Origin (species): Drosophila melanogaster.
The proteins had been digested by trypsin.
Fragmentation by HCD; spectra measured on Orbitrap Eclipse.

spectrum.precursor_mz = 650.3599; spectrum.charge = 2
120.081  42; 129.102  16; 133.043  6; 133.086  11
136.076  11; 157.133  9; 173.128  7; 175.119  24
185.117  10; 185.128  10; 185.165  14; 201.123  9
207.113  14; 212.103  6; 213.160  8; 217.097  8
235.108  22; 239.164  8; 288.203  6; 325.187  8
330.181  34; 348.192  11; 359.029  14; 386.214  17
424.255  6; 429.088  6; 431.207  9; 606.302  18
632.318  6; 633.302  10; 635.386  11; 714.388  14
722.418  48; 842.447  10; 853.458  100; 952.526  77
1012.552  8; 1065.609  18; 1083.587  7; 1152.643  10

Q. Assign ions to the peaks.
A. 175.119 -> y1 +R | 288.203 -> y2 +L | 635.386 -> y5 +SFL | 722.418 -> y6 +S | 853.458 -> y7 +M | 952.526 -> y8 +V | 1065.609 -> y9 +I | 1152.643 -> y10 +S | 235.108 -> b2 +FS | 348.192 -> b3 +I | 217.097 -> b2-H2O | 330.181 -> b3-H2O | 207.113 -> a2 | 173.128 -> internal SI-CO | 185.165 -> internal IV-CO | 201.123 -> internal SI | 213.160 -> internal IV | 120.081 -> imm(F)

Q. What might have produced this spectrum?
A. FSIVMSSFLLR [99%]

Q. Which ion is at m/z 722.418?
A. What appears at m/z 722.418 is y6, namely the last 6 residues (SSFLLR), charge 1+.

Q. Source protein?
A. RH49505p (CG9471, Q8SWZ8), residues 104 to 114; the same sequence is also encoded elsewhere (other genes: 1).

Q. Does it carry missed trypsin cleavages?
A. No, none.